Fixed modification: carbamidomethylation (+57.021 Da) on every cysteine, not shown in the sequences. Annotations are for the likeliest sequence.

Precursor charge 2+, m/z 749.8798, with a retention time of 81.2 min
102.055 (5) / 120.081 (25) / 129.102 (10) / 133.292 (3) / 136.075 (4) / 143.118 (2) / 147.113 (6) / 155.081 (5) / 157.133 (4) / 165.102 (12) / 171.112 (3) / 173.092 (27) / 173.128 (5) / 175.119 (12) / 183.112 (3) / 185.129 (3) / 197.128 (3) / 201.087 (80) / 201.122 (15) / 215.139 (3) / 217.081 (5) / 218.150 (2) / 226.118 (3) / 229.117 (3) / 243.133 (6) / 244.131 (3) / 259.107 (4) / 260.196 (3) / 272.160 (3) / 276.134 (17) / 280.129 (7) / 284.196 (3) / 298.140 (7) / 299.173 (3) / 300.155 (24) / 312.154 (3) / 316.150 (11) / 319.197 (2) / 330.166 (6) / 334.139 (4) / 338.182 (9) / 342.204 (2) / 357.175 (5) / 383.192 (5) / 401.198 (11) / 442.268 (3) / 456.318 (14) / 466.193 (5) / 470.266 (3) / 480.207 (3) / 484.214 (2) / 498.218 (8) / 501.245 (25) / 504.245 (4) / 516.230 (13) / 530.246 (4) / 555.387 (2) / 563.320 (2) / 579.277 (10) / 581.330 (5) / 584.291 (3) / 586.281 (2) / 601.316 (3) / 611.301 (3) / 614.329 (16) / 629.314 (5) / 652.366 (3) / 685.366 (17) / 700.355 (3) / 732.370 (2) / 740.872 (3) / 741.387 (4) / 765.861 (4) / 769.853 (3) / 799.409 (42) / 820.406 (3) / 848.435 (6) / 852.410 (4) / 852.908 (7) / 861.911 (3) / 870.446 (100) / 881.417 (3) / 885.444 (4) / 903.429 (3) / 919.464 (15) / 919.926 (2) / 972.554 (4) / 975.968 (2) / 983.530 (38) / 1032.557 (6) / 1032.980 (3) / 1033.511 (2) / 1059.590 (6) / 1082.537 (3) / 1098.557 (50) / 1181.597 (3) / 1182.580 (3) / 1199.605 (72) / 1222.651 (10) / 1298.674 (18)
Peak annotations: 175.119 y1+ +R | 338.182 y2+ +Y | 501.245 y3+ +Y | 614.329 y4+ +I | 685.366 y5+ +A | 799.409 y6+ +N | 870.446 y7+ +A | 983.530 y8+ +I | 1098.557 y9+ +D | 1199.605 y10+ +T | 1298.674 y11+ +V | 201.087 b2+ +AE | 300.155 b3+ +V | 516.230 b5+ +TD | 629.314 b6+ +I | 700.355 b7+ +A | 484.214 y3-NH3+ | 1181.597 y10-H2O+ | 1182.580 y10-NH3+ | 383.192 b4-H2O+ | 498.218 b5-H2O+ | 611.301 b6-H2O+ | 173.092 a2+ | 272.160 a3+ | 601.316 a6+ | 740.872 p-H2O++ | 157.133 internal IA-CO | 173.128 internal VT-CO | 183.112 internal VT-H2O | 185.129 internal IA | 201.122 internal VT | 217.081 internal TD | 229.117 internal EV | 298.140 internal VTD-H2O | 299.173 internal IAN | 312.154 internal EVT-H2O | 316.150 internal VTD | 330.166 internal EVT | 102.055 immonium E | 136.075 immonium Y
Ranking:
* AEVTDIANAIYYR [99%]
Modifications: none
Calculated monoisotopic mass: 1497.7464 Da
Error: -0.9 ppm
Measured neutral mass: 1497.745 Da
Order taken from the database: A1-E2

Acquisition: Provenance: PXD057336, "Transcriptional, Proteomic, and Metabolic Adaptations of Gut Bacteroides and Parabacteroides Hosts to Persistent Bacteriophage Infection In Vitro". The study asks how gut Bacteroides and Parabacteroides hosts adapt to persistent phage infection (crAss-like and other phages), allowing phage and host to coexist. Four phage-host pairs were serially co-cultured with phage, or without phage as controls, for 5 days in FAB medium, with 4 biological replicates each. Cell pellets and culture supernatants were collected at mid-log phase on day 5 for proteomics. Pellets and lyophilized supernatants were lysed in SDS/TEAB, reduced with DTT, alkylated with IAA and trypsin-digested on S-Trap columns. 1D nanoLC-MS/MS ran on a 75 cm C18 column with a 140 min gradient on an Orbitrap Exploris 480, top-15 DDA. Cleavage enzyme: trypsin. Precursors were fragmented using HCD; instrument: Orbitrap Exploris 480.